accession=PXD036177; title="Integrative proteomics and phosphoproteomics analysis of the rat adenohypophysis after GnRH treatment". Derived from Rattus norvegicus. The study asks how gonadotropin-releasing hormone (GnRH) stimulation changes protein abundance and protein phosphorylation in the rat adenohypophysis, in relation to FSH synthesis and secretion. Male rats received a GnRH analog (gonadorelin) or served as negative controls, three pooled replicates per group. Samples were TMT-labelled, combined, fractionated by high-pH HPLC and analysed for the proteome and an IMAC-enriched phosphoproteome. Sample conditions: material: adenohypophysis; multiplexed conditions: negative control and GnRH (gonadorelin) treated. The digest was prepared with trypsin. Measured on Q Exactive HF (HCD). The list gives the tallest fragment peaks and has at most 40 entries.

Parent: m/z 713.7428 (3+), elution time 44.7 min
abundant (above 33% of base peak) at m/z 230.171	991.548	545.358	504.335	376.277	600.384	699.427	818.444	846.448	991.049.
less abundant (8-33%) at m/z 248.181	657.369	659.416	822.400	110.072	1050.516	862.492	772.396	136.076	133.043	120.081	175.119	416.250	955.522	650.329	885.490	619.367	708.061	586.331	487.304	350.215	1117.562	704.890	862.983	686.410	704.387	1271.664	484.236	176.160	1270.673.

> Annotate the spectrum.
376.277 [y1]; 504.335 [y2]; 619.367 [y3]; 545.358 [y5++]; 659.416 [y7++]; 862.492 [y10++]; 416.250 [b1]; 822.400 [b4]; 1050.516 [b6]; 704.387 [b7++]; 818.444 [b9++]; 487.304 [y2-NH3]; 708.061 [precursor-NH3+++]; 136.076 [immonium Y]; 230.171 [tag ion]; 704.890 [b7++ iso1]

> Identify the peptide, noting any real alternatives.
1. [+229.1629]-WYQDLDK[+229.1629]IDQK[+229.1629]: 99%

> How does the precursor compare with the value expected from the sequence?
The deviation from the calculated m/z of 713.7400 is +4.0 ppm.

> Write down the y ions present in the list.
y1, y2, y3, y5, y7 and y10.